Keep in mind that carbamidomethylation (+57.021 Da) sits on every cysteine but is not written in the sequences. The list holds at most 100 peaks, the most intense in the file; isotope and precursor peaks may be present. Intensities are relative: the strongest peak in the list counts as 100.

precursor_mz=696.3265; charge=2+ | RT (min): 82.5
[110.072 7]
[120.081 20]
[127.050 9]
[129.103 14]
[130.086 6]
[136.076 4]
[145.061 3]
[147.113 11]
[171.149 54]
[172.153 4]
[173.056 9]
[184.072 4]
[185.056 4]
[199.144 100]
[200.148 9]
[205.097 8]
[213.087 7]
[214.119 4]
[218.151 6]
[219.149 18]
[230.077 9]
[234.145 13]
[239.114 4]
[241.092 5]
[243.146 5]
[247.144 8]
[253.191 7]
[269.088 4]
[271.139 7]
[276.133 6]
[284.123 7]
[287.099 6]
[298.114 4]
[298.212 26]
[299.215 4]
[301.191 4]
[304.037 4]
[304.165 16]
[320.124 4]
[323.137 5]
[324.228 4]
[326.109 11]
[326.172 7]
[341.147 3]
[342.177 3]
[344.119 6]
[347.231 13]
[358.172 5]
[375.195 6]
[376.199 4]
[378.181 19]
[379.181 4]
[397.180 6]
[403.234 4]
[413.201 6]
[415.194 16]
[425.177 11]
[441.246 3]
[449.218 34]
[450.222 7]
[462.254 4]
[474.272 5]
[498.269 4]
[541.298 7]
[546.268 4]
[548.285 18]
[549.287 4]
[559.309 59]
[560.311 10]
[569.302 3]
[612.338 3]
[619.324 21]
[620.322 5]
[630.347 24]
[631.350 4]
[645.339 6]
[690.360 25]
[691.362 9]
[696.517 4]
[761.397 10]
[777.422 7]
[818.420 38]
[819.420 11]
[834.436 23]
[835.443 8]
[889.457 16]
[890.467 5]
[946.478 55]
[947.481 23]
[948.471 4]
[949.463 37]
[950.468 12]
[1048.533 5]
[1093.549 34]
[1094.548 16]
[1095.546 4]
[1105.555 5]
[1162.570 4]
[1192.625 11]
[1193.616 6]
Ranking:
#1 GN(deam)GGGVDGFAPDLSK: 0.98
Protein match: Cytochrome c oxidase subunit III (fixP, A0AAI8QI59)
Protein positions: 225-239
Species: Helicobacter cinaedi
Fragment annotation:
- 120.08: immonium F
- 129.10: y1-H2O
- 130.09: y1-NH3
- 145.06: a2
- 147.11: y1
- 173.06: b2
- 214.12: GGV internal
- 230.08: b3
- 234.15: y2
- 269.09: b4-H2O
- 271.14: GGGV internal
- 276.13: GFA internal
- 284.12: APD internal
- 287.10: b4
- 320.12: DGF internal
- 326.11: b5-H2O
- 326.17: PDL internal
- 344.12: b5
- 347.23: y3
- 413.20: PDLS internal
- 425.18: b6-H2O
- 462.25: y4
- 541.30: y5-H2O
- 559.31: y5
- 560.31: y5 iso1
- 612.34: y6-H2O
- 630.35: y6
- 631.35: y6 iso1
- 777.42: y7
- 834.44: y8
- 835.44: y8 iso1
- 949.46: y9
- 950.47: y9 iso1
- 1048.53: y10
- 1105.56: y11
- 1162.57: y12

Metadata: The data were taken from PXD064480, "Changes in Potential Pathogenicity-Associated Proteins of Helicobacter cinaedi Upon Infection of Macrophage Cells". Organism of origin: Helicobacter cinaedi CCUG 18818 = ATCC BAA-847. Sample conditions: strain: ATCC BAA-847. Enzymatic digestion was performed using trypsin. The mass spectrometer was Q Exactive HF.